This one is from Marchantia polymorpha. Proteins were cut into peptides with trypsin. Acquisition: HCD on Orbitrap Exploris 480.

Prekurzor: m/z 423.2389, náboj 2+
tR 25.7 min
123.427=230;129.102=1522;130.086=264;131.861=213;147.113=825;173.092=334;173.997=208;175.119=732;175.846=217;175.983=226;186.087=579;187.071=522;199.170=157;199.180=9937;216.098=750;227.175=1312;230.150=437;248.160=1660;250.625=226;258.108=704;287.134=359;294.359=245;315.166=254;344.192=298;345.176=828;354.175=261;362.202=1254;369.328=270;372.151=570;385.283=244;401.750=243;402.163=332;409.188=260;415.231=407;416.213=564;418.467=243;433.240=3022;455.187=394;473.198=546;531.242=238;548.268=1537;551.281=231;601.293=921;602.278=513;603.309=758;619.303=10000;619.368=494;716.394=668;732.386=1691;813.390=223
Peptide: LIADANTK [99%]
Mods: none
Bond coverage: 7 of 7
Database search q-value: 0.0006
Order not shown by the fragments: none
Fragment annotation:
619.303  y6
199.180  a2
433.240  y4
732.386  y7
248.160  y2
548.268  y5
129.102  y1-H2O
227.175  b2
362.202  y3
601.293  y6-H2O
345.176  y3-NH3
147.113  y1
216.098  int NT
258.108  int ADA
186.087  int AN
372.151  int ADAN
416.213  y4-NH3
187.071  int AD
602.278  y6-NH3
230.150  y2-H2O
415.231  y4-H2O
287.134  int ANT
402.163  int DANT
344.192  y3-H2O
130.086  y1-NH3
531.242  y5-NH3